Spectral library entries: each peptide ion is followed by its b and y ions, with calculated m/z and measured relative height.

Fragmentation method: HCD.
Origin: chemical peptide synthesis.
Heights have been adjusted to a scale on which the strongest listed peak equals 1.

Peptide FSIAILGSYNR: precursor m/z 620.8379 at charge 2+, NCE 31
(175.119 0.294) "y(1)";(235.108 0.345) "b(2)";(289.162 0.068) "y(2)";(348.192 0.356) "b(3)";(419.229 0.354) "b(4)";(452.225 0.061) "y(3)";(532.313 0.074) "b(5)";(539.257 0.139) "y(4)"
(596.279 1.000) "y(5)";(709.363 0.980) "y(6)";(789.451 0.003) "b(8)";(822.447 0.579) "y(7)";(893.484 0.544) "y(8)";(952.514 0.006) "b(9)";(1006.568 0.093) "y(9)";(1093.600 0.091) "y(10)"

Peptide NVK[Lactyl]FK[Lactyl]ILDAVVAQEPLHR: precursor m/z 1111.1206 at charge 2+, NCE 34
(175.119 0.443) "y(1)";(312.178 0.077) "y(2)";(414.235 1.000) "b(3)";(522.315 0.657) "y(4)";(561.303 0.151) "b(4)";(651.357 0.138) "y(5)";(761.419 0.306) "b(5)";(779.416 0.103) "y(6)"
(850.453 0.403) "y(7)";(850.467 0.403) "b(14)^2";(949.521 0.512) "y(8)";(1048.590 0.287) "y(9)";(1102.614 0.246) "b(8)";(1119.627 0.643) "y(10)";(1234.654 0.573) "y(11)";(1347.738 0.679) "y(12)"
(1460.822 0.491) "y(13)";(1660.938 0.404) "y(14)";(1808.006 0.136) "y(15)"

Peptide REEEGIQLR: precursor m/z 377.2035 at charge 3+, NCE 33
(175.119 0.588) "y(1)";(208.634 0.008) "y(3)^2";(286.151 0.199) "b(2)";(288.203 0.307) "y(2)";(415.194 0.419) "b(3)";(416.262 1.000) "y(3)";(529.346 0.099) "y(4)";(544.236 0.361) "b(4)"
(586.367 0.162) "y(5)";(601.258 0.938) "b(5)";(714.342 0.044) "b(6)";(715.410 0.010) "y(6)"

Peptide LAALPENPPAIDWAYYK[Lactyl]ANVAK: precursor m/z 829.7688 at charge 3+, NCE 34
(147.113 0.178) "y(1)";(185.128 0.564) "b(2)";(218.150 0.340) "y(2)";(256.166 0.992) "b(3)";(317.218 0.125) "y(3)";(351.711 0.016) "y(6)^2";(369.250 0.153) "b(4)";(431.261 0.341) "y(4)"
(433.243 0.109) "y(7)^2";(466.302 0.030) "b(5)";(502.298 0.555) "y(5)";(514.774 0.057) "y(8)^2";(595.345 0.037) "b(6)";(702.414 0.691) "y(6)";(709.388 0.283) "b(7)";(806.441 0.079) "b(8)"
(841.433 0.016) "y(14)^2";(865.478 0.872) "y(7)";(889.959 0.214) "y(15)^2";(974.531 0.137) "b(10)";(993.504 0.024) "b(17)^2";(1011.502 0.045) "y(17)^2";(1028.541 1.000) "y(8)";(1087.615 0.071) "b(11)"
(1099.578 0.438) "y(9)";(1202.642 0.324) "b(12)";(1285.658 0.120) "y(10)";(1400.684 0.148) "y(11)";(1459.758 0.026) "b(14)";(1513.769 0.036) "y(12)";(1584.806 0.028) "y(13)";(1681.858 0.041) "y(14)"
(1778.911 0.027) "y(15)"

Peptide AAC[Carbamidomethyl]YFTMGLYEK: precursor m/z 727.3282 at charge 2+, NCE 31
(143.081 0.324) "b(2)";(147.113 0.368) "y(1)";(276.155 0.151) "y(2)";(303.112 1.000) "b(3)";(421.210 0.227) "y(7)^2";(439.219 0.540) "y(3)";(466.175 0.033) "b(4)";(552.303 0.219) "y(4)"
(609.324 0.374) "y(5)";(613.244 0.026) "b(5)";(740.365 0.395) "y(6)";(841.412 0.562) "y(7)";(902.354 0.014) "b(8)";(988.481 0.700) "y(8)";(1151.544 0.358) "y(9)";(1178.501 0.007) "b(10)"
(1311.575 0.069) "y(10)";(1382.612 0.004) "y(11)"

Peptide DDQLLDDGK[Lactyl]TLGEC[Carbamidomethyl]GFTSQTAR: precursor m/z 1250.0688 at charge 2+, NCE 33
(175.119 0.242) "y(1)";(231.061 0.183) "b(2)";(246.156 0.091) "y(2)";(347.204 0.187) "y(3)";(359.120 1.000) "b(3)";(472.204 0.487) "b(4)";(475.262 0.059) "y(4)";(562.294 0.262) "y(5)"
(585.288 0.084) "b(5)";(663.342 0.287) "y(6)";(700.315 0.062) "b(6)";(810.410 0.080) "y(7)";(867.432 0.271) "y(8)";(1213.527 0.163) "y(11)";(1684.796 0.081) "y(15)"